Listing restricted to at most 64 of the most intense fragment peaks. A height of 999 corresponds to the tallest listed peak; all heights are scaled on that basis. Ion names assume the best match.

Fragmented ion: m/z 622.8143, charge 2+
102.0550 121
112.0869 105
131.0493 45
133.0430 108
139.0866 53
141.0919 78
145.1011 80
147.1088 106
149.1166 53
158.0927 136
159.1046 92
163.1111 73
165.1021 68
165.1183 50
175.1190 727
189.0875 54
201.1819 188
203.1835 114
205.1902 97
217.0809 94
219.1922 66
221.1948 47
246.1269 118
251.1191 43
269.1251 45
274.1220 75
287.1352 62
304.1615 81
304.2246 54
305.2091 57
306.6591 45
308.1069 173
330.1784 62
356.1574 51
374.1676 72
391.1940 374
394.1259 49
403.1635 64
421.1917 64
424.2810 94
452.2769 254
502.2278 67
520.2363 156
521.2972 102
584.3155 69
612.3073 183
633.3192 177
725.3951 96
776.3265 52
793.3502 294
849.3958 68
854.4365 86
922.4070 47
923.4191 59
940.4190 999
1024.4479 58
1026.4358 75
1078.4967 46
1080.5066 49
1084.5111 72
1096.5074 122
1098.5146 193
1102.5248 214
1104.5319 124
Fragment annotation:
  175.1190 y1 +R
  304.1615 y2 +E
  391.1940 y3 +S
  520.2363 y4 +E
  633.3192 y5 +L
  793.3502 y6 +C(+57.02)
  452.2769 b1 +(+304.21)-F
  612.3073 b2 +C(+57.02)
  725.3951 b3 +L
  854.4365 b4 +E
  158.0927 y1-NH3
  287.1352 y2-NH3
  374.1676 y3-NH3
  502.2278 y4-H2O
  776.3265 y6-NH3
  424.2810 a1
  584.3155 a2
  403.1635 int(C(+57.02)LE)
  102.0550 imm(E)
  112.0869 imm(R-NH3)
  133.0430 imm(C(cam))
Suggested sequence: (+304.21)-FC(+57.02)LESER (confidence 99%)
Modifications: an iTRAQ 8-plex tag on the N-terminus and carbamidomethylation on C2 | Molecular formula: C46[13C]7H85N14[15N]O17S | Matched intensity: 43% | Bond coverage: 6 of 6 | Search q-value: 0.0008 | Neutral mass: 1243.614 Da | Order not fixed by the main ion series: none

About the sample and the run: Sample origin: Capra hircus. Recorded for this sample: strain: Anhui white goat; material: ovary; itraq mix: prepubertal and pubertal ovaries. The proteins were cleaved with trypsin. Note that the instrument was Q Exactive HF.